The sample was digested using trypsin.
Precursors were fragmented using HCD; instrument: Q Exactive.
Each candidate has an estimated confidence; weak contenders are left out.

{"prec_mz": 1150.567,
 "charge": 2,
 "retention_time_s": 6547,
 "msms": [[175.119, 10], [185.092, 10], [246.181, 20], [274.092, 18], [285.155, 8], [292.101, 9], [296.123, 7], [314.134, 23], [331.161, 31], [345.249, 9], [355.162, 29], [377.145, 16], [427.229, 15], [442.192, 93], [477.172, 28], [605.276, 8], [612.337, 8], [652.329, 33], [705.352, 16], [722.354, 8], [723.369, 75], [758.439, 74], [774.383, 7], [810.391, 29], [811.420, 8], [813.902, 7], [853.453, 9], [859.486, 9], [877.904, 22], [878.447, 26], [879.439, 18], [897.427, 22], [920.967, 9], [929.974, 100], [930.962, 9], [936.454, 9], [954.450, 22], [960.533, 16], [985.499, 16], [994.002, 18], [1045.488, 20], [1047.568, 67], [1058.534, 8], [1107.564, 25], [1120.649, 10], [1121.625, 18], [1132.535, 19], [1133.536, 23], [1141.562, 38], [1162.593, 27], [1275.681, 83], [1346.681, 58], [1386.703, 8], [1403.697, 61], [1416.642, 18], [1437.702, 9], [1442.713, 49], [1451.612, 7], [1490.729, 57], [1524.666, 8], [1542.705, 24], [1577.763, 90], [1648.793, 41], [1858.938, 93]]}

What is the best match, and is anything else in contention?
SPEQPLASSGPSN(deam)STTPNTTVVK
Conf.: 99%

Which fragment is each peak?
mz,ion
185.092,b2
246.181,y2
296.123,b3-H2O
314.134,b3
345.249,y3
355.162,int. PEQ
442.192,b4
612.337,int. PNTTVV
652.329,b6
705.352,b7-H2O
723.369,b7
758.439,y7
810.391,b8
859.486,y8
897.427,b9
920.967,y19-H2O 2+
929.974,y19 2+
954.450,b10
960.533,y9
994.002,y20 2+
1047.568,y10
1141.562,parent-H2O 2+
1162.593,y11
1346.681,y13
1403.697,y14
1490.729,y15
1524.666,b16-H2O
1577.763,y16
1648.793,y17
1858.938,y19

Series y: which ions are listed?
y2, y3, y7, y8, y9, y10, y11, y13, y14, y15, y16, y17, y19 and y20.